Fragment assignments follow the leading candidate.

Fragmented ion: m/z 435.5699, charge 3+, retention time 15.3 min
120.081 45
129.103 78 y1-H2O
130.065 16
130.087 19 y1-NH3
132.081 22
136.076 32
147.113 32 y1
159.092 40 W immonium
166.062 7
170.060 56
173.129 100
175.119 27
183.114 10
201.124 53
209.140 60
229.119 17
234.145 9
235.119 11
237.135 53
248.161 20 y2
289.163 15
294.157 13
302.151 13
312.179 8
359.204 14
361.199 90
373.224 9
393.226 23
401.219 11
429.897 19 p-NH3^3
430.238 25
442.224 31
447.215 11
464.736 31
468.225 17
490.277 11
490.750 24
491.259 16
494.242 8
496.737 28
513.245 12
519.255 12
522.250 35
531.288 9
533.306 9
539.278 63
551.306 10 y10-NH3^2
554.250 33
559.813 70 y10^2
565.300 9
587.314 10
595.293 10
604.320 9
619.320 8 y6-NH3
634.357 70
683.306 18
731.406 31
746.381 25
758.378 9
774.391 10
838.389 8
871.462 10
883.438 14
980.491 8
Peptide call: WTRPQSSTLTK (confidence 0.90)
Mods: none
Calculated mass: 1303.6884 Da
Precursor mass error: -0.4 ppm
Intensity explained: 18%
Cleavages seen: 3 of 10
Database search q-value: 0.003
Measured neutral mass: 1303.688 Da
Order not shown by the fragments: T2-L9

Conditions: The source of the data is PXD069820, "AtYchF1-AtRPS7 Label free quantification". Species: Arabidopsis thaliana. The sample: material: whole seedlings; time: 11 days old. Digestion of the proteins employed trypsin. MS2 spectra: HCD, acquired on Orbitrap Fusion Lumos.